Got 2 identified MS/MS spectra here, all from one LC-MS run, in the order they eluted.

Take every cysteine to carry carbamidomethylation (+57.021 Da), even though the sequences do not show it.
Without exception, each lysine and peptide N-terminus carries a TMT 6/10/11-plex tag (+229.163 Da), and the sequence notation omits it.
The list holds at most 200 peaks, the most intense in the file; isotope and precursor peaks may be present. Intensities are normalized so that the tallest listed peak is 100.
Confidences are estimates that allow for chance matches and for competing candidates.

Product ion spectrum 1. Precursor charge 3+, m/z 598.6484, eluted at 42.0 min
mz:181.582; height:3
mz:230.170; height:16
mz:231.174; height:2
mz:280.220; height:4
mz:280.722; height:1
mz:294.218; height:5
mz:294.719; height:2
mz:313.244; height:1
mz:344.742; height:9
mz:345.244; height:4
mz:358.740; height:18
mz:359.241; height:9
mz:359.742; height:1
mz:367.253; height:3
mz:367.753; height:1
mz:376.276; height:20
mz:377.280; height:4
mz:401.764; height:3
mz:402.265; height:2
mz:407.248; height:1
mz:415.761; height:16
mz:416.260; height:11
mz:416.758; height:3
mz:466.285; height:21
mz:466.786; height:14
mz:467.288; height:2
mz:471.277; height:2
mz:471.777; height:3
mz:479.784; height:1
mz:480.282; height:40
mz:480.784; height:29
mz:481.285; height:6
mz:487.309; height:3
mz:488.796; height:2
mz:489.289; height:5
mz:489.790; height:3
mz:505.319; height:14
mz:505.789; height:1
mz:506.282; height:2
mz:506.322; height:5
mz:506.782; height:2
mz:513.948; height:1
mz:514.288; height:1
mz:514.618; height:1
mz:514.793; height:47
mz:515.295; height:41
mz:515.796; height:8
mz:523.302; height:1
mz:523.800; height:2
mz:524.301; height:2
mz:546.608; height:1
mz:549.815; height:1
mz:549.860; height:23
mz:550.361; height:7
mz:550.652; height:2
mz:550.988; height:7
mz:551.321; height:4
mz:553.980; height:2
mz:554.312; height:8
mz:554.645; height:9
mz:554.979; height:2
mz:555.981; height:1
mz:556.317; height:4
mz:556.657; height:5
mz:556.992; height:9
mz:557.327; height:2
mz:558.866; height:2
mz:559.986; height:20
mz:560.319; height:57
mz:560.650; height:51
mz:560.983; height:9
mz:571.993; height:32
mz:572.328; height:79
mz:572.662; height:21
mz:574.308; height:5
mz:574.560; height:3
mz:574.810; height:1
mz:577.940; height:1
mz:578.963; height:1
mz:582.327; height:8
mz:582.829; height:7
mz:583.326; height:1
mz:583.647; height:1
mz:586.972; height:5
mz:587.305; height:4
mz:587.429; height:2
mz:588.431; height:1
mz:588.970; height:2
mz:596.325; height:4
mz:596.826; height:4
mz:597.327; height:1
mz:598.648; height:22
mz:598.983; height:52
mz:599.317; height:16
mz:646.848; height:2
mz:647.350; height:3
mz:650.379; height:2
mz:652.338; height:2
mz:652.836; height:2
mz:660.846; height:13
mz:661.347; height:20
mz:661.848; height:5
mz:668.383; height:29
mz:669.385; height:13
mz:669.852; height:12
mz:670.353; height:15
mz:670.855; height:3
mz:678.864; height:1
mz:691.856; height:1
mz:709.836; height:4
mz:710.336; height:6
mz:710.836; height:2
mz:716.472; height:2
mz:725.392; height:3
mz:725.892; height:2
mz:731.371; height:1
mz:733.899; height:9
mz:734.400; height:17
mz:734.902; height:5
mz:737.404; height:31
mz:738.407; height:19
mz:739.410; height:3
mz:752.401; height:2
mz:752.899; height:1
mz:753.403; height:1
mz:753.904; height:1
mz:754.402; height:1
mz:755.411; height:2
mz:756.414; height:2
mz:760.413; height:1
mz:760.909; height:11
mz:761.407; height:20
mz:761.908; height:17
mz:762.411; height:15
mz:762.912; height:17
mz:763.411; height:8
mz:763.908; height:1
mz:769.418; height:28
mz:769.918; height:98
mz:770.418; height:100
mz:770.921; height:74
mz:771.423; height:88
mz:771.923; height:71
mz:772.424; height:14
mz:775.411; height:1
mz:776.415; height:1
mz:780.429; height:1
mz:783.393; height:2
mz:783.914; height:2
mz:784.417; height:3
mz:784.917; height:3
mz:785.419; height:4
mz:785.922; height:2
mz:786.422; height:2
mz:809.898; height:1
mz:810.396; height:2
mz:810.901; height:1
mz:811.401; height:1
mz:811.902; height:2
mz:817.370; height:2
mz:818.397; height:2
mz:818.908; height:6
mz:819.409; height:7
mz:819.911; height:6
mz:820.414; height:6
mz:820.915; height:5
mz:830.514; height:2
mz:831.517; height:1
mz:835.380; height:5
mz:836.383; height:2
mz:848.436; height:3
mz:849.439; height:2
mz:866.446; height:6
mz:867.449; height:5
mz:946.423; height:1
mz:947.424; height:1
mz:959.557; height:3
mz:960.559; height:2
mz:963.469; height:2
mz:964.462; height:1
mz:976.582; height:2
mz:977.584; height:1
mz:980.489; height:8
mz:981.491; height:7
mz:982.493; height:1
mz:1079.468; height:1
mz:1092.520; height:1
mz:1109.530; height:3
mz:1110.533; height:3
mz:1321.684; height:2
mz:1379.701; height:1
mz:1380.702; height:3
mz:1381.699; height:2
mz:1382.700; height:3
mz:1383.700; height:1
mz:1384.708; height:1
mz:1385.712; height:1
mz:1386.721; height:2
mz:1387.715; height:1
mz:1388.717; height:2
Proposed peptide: KENES[+79.9663]YEK
Assignment confidence: 99%
What each peak is: 230.17 whole tag | 231.17 whole tag 13C | 294.22 b1^2 | 294.72 b1^2 13C | 358.74 b2^2 | 359.24 b2^2 13C | 359.74 b2^2 13C2 | 376.28 y1 | 377.28 y1 13C | 407.25 b3-NH3^2 | 415.76 b3^2 | 416.26 b3^2 13C | 416.76 b3^2 13C2 | 471.28 b4-H2O^2 | 480.28 b4^2 | 480.78 b4^2 13C | 481.29 b4^2 13C2 | 487.31 y2-H2O | 505.32 y2 | 506.32 y2 13C | 514.79 b5-H3PO4^2 | 515.30 b5-H3PO4^2 13C | 515.80 b5-H3PO4^2 13C2 | 587.43 b1 | 588.43 b1 13C | 596.33 b6-H3PO4^2 | 596.83 b6-H3PO4^2 13C | 597.33 b6-H3PO4^2 13C2 | 598.65 precursor^3 | 660.85 b7-H3PO4^2 | 661.35 b7-H3PO4^2 13C | 661.85 b7-H3PO4^2 13C2 | 668.38 y3 | 669.39 y3 13C | 709.84 b7^2 | 710.34 b7^2 13C | 710.84 b7^2 13C2 | 716.47 b2 | 737.40 y4-H3PO4 | 738.41 y4-H3PO4 13C | 739.41 y4-H3PO4 13C2 | 817.37 y4-H2O | 830.51 b3 | 831.52 b3 13C | 835.38 y4 | 836.38 y4 13C | 866.45 y5-H3PO4 | 867.45 y5-H3PO4 13C | 959.56 b4 | 960.56 b4 13C | 980.49 y6-H3PO4 | 981.49 y6-H3PO4 13C | 982.49 y6-H3PO4 13C2 | 1109.53 b5-NH3 | 1110.53 b5-NH3 13C

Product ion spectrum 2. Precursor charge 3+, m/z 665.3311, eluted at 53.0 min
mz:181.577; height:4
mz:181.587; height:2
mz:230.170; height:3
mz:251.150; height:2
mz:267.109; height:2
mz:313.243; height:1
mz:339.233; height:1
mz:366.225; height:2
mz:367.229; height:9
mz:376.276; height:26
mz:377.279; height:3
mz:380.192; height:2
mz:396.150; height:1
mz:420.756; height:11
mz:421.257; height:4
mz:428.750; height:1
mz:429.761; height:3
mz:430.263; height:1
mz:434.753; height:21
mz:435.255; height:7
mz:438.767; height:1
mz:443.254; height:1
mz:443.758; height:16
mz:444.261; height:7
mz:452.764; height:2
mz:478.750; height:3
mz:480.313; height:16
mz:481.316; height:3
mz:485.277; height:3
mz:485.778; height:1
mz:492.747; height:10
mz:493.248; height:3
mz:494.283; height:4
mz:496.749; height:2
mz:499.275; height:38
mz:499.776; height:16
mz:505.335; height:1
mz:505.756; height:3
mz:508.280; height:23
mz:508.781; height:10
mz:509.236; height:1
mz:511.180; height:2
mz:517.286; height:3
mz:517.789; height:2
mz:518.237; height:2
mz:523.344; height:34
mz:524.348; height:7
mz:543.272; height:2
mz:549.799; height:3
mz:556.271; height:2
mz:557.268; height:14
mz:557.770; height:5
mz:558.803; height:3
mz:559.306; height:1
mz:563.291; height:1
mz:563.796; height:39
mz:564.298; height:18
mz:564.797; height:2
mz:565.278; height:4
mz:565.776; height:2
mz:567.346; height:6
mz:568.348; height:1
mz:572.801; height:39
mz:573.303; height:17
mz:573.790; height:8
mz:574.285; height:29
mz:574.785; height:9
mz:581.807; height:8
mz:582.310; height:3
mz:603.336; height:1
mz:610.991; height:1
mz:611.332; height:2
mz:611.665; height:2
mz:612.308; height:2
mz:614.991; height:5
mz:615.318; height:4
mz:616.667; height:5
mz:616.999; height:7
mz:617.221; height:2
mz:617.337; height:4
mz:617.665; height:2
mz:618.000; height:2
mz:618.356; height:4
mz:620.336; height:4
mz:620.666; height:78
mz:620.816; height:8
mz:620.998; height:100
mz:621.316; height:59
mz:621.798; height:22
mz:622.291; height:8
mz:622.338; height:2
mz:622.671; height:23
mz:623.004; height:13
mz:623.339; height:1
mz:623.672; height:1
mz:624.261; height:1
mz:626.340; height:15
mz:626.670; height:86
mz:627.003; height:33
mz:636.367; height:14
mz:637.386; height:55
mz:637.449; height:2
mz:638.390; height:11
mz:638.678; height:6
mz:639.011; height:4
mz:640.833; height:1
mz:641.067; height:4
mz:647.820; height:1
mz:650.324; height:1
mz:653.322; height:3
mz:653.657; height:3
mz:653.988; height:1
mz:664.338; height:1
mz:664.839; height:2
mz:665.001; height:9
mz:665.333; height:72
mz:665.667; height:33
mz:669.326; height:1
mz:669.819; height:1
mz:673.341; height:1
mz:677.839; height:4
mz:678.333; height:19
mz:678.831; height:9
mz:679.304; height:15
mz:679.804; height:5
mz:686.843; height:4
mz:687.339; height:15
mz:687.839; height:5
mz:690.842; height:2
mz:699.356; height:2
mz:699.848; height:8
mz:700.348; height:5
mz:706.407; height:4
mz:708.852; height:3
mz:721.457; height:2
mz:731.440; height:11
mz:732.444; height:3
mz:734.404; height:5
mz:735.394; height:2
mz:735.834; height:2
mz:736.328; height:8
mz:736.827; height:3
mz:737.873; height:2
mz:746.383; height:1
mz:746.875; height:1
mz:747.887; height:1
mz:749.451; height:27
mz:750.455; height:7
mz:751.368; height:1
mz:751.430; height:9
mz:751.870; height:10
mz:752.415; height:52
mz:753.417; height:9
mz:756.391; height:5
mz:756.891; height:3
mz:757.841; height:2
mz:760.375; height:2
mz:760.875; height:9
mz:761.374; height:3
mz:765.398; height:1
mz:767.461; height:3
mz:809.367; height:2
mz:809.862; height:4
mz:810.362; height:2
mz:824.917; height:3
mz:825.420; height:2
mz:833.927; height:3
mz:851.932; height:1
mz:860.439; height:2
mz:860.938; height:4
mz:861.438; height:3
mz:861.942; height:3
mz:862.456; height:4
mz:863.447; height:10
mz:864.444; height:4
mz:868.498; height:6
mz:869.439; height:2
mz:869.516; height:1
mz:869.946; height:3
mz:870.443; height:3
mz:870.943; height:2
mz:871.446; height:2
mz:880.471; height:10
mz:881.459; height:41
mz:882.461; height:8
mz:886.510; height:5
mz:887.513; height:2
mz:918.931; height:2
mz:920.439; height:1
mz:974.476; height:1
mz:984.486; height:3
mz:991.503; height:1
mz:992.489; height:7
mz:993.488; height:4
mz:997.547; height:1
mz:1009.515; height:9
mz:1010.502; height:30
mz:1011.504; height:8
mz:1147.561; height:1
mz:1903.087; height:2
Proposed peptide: HISS[+79.9663]IHEENNFK at M+1
Assignment confidence: 90%
What each peak is: 230.17 whole tag | 339.23 a1 | 367.23 b1 | 376.28 y1 | 377.28 y1 13C | 380.19 IHE internal | 396.15 HEE internal | 443.76 b6-H3PO4^2 | 444.26 b6-H3PO4^2 13C | 480.31 b2 | 481.32 b2 13C | 492.75 b6^2 | 493.25 b6^2 13C | 496.75 y6-NH3^2 | 505.34 y2-H2O | 508.28 b7-H3PO4^2 | 508.78 b7-H3PO4^2 13C | 509.24 IHEE internal | 523.34 y2 | 524.35 y2 13C | 557.27 b7^2 | 557.77 b7^2 13C | 565.28 y7-NH3^2 | 565.78 y7-NH3^2 13C | 567.35 b3 | 568.35 b3 13C | 572.80 b8-H3PO4^2 | 573.30 b8-H3PO4^2 13C | 573.79 y7^2 | 636.37 b4-H3PO4 | 637.39 y3 | 638.39 y3 13C | 665.00 precursor^3 | 665.33 precursor^3 13C | 665.67 precursor^3 13C2 | 686.84 b10-H3PO4^2 | 687.34 b10-H3PO4^2 13C | 687.84 b10-H3PO4^2 13C2 | 734.40 y4-NH3 | 735.83 b10^2 | 749.45 b5-H3PO4 | 750.46 b5-H3PO4 13C | 751.43 y4 | 760.38 b11-H3PO4^2 | 760.88 b11-H3PO4^2 13C | 761.37 b11-H3PO4^2 13C2 | 809.37 b11^2 | 809.86 b11^2 13C | 810.36 b11^2 13C2 | 862.46 y5-H2O | 863.45 y5-NH3 | 864.44 y5-NH3 13C | 880.47 y5 | 886.51 b6-H3PO4 | 887.51 b6-H3PO4 13C | 984.49 b6 | 991.50 y6-H2O | 992.49 y6-NH3 | 993.49 y6-NH3 13C | 1009.52 y6

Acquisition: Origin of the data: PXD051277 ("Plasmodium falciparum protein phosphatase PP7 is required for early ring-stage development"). The sample derives from Plasmodium falciparum 3D7. The study examines the role of the calcium-dependent phosphatase PP7 in asexual blood-stage Plasmodium falciparum using a rapamycin-inducible DiCre gene disruption line. Schizonts from vehicle (DMSO) and rapamycin-treated PP7-HA:loxP parasites (five replicates each) were pooled into one TMT10plex set for phosphoproteomics, so each run mixes both conditions. Saponin-lysed schizont pellets, urea lysis, LysC/trypsin digestion, TMT10plex labelling and pooling, SMOAC (TiO2 then Fe-NTA) phosphopeptide enrichment, basic reversed-phase fractionation; Orbitrap Eclipse with HCD MS2 or SPS-MS3 acquisition. Experimental condition: strain: 3D7 DiCre PP7-HA:loxP; material: schizonts (saponin-lysed parasite pellet); medium: RPMI 1640 with Albumax II in human erythrocytes; extract: SMOAC phosphopeptide enrichment, basic reversed-phase fractionation; tmt channels: vehicle (DMSO) vs rapamycin-induced PP7 disruption, 5 each; fraction: fraction 4. The proteins were cleaved with trypsin. These are CID spectra acquired on Orbitrap Eclipse.